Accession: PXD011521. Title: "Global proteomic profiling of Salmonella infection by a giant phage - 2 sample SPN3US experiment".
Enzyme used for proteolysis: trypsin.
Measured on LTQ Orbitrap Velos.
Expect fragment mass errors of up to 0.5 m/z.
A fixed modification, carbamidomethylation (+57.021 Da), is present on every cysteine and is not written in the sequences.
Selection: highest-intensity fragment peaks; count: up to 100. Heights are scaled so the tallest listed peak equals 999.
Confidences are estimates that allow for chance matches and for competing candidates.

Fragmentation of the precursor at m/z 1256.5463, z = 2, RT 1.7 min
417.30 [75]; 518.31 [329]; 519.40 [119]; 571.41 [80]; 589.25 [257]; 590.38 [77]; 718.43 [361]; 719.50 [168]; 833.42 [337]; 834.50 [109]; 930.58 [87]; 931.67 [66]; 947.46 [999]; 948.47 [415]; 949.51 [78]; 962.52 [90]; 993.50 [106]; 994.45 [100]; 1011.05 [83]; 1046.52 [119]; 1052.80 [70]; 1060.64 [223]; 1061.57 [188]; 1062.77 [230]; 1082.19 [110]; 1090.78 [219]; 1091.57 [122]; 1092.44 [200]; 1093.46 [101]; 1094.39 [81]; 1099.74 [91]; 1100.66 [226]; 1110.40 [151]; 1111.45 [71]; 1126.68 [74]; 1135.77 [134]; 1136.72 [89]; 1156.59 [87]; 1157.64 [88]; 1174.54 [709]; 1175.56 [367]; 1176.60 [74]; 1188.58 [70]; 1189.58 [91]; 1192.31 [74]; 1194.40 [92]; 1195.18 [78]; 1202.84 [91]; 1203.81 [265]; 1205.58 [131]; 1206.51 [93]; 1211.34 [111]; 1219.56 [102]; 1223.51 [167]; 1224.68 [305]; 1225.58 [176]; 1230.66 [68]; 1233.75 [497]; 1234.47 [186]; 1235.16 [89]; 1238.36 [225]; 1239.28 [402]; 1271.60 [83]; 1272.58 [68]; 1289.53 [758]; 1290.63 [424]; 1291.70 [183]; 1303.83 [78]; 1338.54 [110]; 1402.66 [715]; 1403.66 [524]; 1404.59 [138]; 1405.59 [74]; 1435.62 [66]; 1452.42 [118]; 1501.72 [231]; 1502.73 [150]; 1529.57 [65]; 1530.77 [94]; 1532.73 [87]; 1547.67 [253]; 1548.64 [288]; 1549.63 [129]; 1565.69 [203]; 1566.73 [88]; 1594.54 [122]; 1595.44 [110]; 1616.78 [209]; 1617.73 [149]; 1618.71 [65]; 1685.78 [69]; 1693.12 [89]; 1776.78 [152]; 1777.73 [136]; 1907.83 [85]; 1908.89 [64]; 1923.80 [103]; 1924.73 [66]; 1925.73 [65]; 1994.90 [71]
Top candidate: ELAGW(diox)M(ox)CDVLDNINDEATIER
Conf.: 85%
Also possible: another sequence or form (15%)
Error: -4.5 ppm
Share of listed intensity explained: 61%
Cleavages seen: 15 of 20
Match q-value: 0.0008
Measured neutral mass: 2511.078 Da
Order taken from the database: A3-W5, E16-A17, I19-R21
Labelled peaks: y3 417.30; y4 518.31; y6 718.43; y7 833.42; y8 947.46; y9 1060.64; y10 1174.54; y11 1289.53; y12 1402.66; y13 1501.72; y14 1616.78; y15 1776.78; y16++ 962.52; y19++ 1135.77; y20++ 1192.31; b9 1110.40; b10 1223.51; b11 1338.54; b13 1565.69; b17 1994.90; y10-H2O 1156.59; y11-H2O 1271.60; y19-H2O++ 1126.68; b9-H2O 1092.44; b10-H2O 1205.58; b12-NH3 1435.62; b13-H2O 1547.67; b13-NH3 1548.64; b5 or y5 589.25; y16 or b16 1923.80; y4 isotope 519.40; y6 isotope 719.50; y7 isotope 834.50; y8 isotope 948.47; y9 isotope 1061.57; b9-H2O isotope 1093.46; b9 isotope 1111.45; y10 isotope 1175.56; b10-H2O isotope 1206.51; y11 isotope 1290.63; y12 isotope 1403.66; y13 isotope 1502.73; b13-NH3 isotope 1549.63; b13 isotope 1566.73; y14 isotope 1617.73